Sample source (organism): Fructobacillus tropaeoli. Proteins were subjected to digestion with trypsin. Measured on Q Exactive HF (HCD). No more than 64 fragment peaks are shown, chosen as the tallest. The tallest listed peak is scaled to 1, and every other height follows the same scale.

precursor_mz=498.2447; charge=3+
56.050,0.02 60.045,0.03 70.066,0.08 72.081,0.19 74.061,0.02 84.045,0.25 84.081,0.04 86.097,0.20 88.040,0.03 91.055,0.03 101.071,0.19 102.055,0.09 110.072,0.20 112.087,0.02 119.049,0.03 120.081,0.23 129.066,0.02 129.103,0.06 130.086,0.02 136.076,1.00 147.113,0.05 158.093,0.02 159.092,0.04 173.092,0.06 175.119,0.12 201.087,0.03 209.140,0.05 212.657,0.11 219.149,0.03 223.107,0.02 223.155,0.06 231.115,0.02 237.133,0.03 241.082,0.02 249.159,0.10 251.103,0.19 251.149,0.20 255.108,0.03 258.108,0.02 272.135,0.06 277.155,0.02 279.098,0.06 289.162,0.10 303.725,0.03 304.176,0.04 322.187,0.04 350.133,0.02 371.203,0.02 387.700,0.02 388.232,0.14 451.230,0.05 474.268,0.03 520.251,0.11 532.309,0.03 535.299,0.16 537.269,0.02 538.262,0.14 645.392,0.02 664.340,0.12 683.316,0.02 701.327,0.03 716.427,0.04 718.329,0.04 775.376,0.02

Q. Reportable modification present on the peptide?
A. No modifications to list.

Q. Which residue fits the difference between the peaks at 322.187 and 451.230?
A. The residue matching the gap of 129.043 is glutamate (E), residue mass 129.043.

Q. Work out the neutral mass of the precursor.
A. Taking the proton mass 1.00728 off the m/z and then multiplying by 3 gives 1491.712 Da.

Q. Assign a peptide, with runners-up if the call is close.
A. HLAESYQEFVNR
Estimated confidence: 99%
Also possible: none found

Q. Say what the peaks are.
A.
- imm. S, 60.045
- imm. V, 72.081
- imm. E-H2O, 84.045
- imm. L/I, 86.097
- imm. Q, 101.071
- imm. E, 102.055
- imm. H, 110.072
- imm. R-NH3, 112.087
- imm. F, 120.081
- imm. Y, 136.076
- y1-NH3, 158.093
- int AE-CO, 173.092
- y1, 175.119
- int AE, 201.087
- int SY-CO, 223.107
- a2, 223.155
- int SY, 251.103
- b2, 251.149
- int QE, 258.108
- y2-NH3, 272.135
- y2, 289.162
- b3-H2O, 304.176
- b3, 322.187
- y3-NH3, 371.203
- y6-H2O²⁺, 387.700
- y3, 388.232
- b4, 451.230
- b5-H2O, 520.251
- y4, 535.299
- b5, 538.262
- y5, 664.340
- b6-H2O, 683.316
- b6, 701.327
- y6-NH3, 775.376

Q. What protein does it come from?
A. Broad specificity phosphatase PhoE (PhoE) (FTRO_0060940, A0A3F3H0P5), residues 140 to 151.